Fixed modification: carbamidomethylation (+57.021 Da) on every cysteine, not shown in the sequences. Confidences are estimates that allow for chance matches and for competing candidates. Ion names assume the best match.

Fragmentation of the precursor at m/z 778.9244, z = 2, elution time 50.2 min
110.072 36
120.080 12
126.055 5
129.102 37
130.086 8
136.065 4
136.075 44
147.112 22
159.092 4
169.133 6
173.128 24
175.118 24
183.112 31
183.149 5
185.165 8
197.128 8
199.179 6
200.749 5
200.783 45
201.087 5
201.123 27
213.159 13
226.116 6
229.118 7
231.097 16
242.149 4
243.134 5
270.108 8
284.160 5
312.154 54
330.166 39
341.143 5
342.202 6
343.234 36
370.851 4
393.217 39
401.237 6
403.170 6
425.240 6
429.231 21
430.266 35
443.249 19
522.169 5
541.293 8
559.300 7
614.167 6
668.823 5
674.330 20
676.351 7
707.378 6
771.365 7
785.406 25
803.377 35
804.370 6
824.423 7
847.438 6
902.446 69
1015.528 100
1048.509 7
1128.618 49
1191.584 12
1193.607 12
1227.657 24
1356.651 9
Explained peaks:
mz,ion
147.112,y(1)
343.234,y(3)
430.266,y(4)
674.330,y(6)
803.377,y(7)
902.446,y(8)
1015.528,y(9)
1128.618,y(10)
201.123,b(2)
330.166,b(3)
429.231,b(4)
129.102,y(1)-H2O
130.086,y(1)-NH3
541.293,y(5)-H2O
183.112,b(2)-H2O
312.154,b(3)-H2O
173.128,a(2)
401.237,a(4)
169.133,PV-CO internal
185.165,VL-CO internal
197.128,PV internal
213.159,VL internal
229.118,EV internal
231.097,TE internal
284.160,SPV internal
342.202,EVL internal
443.249,TEVL internal
Best match: VTEVLLVEDESPVK (prob. 99%)
Mods: none
Calculated monoisotopic mass: 1555.8345 Da
Intensity explained: 62%
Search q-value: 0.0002
Species: Apis mellifera
Stretches of unproven order: V1-T2, D9-E10, P12-V13

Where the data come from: The sample derives from Apis mellifera. Peptides were produced with trypsin as the protease. Analysis was carried out on Q Exactive.